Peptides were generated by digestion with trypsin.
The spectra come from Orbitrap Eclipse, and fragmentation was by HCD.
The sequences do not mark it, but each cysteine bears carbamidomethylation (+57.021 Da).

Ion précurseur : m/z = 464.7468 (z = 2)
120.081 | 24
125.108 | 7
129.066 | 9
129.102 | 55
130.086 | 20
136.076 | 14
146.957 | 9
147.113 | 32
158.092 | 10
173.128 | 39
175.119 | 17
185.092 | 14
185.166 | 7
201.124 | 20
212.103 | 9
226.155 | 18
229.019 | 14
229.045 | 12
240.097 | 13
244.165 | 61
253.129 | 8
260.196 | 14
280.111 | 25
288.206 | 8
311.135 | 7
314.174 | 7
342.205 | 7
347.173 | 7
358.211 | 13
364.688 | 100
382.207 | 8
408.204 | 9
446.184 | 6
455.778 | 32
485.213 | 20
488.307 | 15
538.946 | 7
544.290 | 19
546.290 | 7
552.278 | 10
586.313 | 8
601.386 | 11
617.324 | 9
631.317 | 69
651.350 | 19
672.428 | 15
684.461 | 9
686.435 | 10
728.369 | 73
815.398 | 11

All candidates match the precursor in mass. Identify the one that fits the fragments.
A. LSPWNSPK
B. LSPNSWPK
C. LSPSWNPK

C
The b and y ion matches total 8 for A, 8 for B and 10 for C.

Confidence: 99%
Identified fragments:
  129.102 y1-H2O+
  130.086 y1-NH3+
  147.113 y1+
  173.128 a2+
  185.092 int. SP
  201.124 b2+
  212.103 int. NP
  226.155 y2-H2O+
  244.165 y2+
  358.211 y3+
  364.688 y6++
  408.204 y7++
  485.213 int. PSWN
  544.290 y4+
  631.317 y5+
  728.369 y6+
  815.398 y7+